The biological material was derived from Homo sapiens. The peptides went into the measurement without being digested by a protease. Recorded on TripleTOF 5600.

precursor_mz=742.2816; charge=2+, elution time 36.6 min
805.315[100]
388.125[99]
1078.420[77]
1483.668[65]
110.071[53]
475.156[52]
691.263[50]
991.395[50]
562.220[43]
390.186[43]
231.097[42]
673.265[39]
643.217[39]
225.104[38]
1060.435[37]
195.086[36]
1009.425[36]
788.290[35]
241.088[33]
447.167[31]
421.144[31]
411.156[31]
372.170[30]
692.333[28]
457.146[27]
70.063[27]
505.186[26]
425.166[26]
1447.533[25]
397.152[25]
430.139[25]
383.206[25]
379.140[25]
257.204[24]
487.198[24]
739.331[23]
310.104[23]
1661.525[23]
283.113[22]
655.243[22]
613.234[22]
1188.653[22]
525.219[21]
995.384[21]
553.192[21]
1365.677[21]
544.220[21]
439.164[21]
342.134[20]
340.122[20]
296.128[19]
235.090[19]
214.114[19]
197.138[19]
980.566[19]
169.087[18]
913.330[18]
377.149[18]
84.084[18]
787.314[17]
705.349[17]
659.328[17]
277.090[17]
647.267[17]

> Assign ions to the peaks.
562.220 (y5); 691.263 (y6); 805.315 (y7); 991.395 (y8); 1078.420 (y9); 613.234 (y10(2+)); 372.170 (y3-H2O); 487.198 (y4-H2O); 544.220 (y5-H2O); 673.265 (y6-H2O); 787.314 (y7-H2O); 788.290 (y7-NH3); 388.125 (b3-H2O); 475.156 (b4-H2O); 231.097 (a2); 110.071 (immonium H)

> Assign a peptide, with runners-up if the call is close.
EEM[Oxidation]SWNEGDHSF - 99%

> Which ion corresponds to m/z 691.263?
m/z: 691.263 | Ion: y6 | Description: the last 6 residues (EGDHSF), charge 1+